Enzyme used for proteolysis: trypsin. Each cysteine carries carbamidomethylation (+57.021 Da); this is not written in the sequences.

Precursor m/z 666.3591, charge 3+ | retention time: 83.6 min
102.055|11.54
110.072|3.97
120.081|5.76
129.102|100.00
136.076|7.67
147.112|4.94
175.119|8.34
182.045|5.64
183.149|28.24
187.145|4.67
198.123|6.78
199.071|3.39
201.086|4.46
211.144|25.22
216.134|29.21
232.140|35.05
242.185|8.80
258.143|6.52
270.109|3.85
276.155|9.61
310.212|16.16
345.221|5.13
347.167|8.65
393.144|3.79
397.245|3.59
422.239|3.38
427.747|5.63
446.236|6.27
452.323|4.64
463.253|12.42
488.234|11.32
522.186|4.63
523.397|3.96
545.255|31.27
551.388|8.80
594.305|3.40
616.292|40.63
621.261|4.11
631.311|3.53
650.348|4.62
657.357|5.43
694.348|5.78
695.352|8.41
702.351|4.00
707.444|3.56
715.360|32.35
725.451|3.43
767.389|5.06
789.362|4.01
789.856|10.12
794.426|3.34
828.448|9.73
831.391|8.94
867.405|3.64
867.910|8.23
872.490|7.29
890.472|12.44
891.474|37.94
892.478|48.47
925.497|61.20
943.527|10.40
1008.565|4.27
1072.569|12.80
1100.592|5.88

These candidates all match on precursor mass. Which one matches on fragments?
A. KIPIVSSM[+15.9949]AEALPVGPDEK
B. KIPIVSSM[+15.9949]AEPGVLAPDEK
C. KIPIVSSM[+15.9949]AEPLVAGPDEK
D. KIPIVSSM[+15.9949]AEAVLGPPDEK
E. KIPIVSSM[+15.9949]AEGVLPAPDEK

Candidate C.

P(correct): 99%
Fragment matches:
147.11,y1
276.16,y2
488.23,y4
545.26,y5
616.29,y6
715.36,y7
828.45,y8
925.50,y9
463.25,y9(2+)
242.19,b2
452.32,b4
551.39,b5
725.45,b7
872.49,b8
943.53,b9
1072.57,b10
129.10,y1-H2O
258.14,y2-H2O
707.44,b7-H2O
427.75,b8-H2O(2+)
1008.57,b10-CH4SO
523.40,a5
270.11,internal GPD
310.21,internal PIV
393.14,internal SSM[+15.9949]A
397.25,internal PIVS
631.31,internal PIVSSM[+15.9949]
102.06,immonium E